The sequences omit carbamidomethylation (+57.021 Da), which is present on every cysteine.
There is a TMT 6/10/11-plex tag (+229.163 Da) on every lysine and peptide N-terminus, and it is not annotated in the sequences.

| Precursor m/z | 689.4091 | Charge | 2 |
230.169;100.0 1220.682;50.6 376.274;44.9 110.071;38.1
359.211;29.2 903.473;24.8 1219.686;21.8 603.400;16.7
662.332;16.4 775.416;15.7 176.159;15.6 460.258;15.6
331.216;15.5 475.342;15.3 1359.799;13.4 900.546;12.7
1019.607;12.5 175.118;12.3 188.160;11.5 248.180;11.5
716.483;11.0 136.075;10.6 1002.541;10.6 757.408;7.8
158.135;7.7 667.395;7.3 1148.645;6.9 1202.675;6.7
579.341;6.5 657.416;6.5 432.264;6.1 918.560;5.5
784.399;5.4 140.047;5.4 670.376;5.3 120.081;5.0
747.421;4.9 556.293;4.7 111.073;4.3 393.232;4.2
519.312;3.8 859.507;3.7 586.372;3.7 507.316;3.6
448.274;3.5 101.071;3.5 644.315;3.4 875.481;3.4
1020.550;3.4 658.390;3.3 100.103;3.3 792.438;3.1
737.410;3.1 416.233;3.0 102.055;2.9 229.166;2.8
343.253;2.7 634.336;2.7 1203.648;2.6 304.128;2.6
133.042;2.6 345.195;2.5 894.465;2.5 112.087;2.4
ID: ETW(+15.99)LQVK (prob. 90%)
Mods: oxidation on W3 | Precursor error: -2.4 ppm | Order not fixed by the main ion series: none
What each peak is: y1+ 376.274, y2+ 475.342, y3+ 603.400, y4+ 716.483, y5+ 918.560, y6+ 1019.607, b1+ 359.211, b2+ 460.258, b3+ 662.332, b4+ 775.416, b5+ 903.473, b6+ 1002.541, y3-NH3+ 586.372, b3-H2O+ 644.315, b4-H2O+ 757.408, a1+ 331.216, a2+ 432.264, a3+ 634.336, a4+ 747.421, a5+ 875.481, immonium Q 101.071, immonium E 102.055, whole tag 230.169

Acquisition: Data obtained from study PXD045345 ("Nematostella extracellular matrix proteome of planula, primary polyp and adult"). organism=Nematostella vectensis. Sample conditions: material: decellularized mesoglea (extracellular matrix). The proteins were cleaved with trypsin. Source instrument: Q Exactive.